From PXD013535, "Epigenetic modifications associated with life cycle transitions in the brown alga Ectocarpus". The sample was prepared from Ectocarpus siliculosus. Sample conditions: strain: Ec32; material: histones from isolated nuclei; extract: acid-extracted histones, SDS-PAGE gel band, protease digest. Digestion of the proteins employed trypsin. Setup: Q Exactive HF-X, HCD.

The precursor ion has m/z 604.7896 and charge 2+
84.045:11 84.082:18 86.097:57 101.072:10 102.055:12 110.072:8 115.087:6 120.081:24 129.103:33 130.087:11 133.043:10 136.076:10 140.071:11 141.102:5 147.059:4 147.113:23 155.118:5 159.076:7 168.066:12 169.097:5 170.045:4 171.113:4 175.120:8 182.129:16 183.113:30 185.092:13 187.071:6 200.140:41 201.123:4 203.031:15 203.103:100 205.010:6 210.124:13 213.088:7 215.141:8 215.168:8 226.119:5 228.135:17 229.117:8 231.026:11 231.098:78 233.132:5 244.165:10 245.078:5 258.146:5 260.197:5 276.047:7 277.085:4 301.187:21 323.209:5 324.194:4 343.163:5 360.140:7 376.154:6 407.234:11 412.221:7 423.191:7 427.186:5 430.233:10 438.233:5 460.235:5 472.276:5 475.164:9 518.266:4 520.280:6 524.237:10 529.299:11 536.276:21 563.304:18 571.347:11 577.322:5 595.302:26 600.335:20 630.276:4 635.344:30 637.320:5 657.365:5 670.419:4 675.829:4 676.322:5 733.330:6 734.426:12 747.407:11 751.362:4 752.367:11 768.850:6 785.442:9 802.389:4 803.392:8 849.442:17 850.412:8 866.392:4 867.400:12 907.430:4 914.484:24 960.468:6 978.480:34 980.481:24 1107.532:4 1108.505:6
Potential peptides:
  TEEDVVEM[+15.9949]IK [99%]
Molecular formula: C50H85N11O21S | Intensity explained: 45% | Bond coverage: 9 of 9 | Taxon: Ectocarpus siliculosus | Precursor neutral mass: 1207.565 Da | Residues the ladder does not order: none
Explained peaks: 203.103 [a2+], 231.098 [b2+], 86.097 [imm L/I], 978.480 [y8+], 129.103 [y1-H2O+], 635.344 [y5+], 914.484 [y8-CH4SO+], 147.113 [y1+], 536.276 [y4+], 84.082 [imm K-NH3], 849.442 [y7+], 102.055 [imm E], 407.234 [y3+], 130.087 [y1-NH3+], 84.045 [imm E-H2O], 571.347 [y5-CH4SO+], 475.164 [b4+], 785.442 [y7-CH4SO+], 213.088 [b2-H2O+], 360.140 [b3+], 960.468 [y8-H2O+], 376.154 [internal VEM[+15.9949]], 472.276 [y4-CH4SO+], 260.197 [y2+], 518.266 [y4-H2O+], 670.419 [y6-CH4SO+], 1107.532 [y9+]
Likely co-fragmented peptide: QVLDNLTM[+15.9949]EK (2+), giving 228.135 [b2+], 423.191 [y3+], 524.237 [y4+], 637.320 [y5+], 751.362 [y6+], 866.392 [y7+]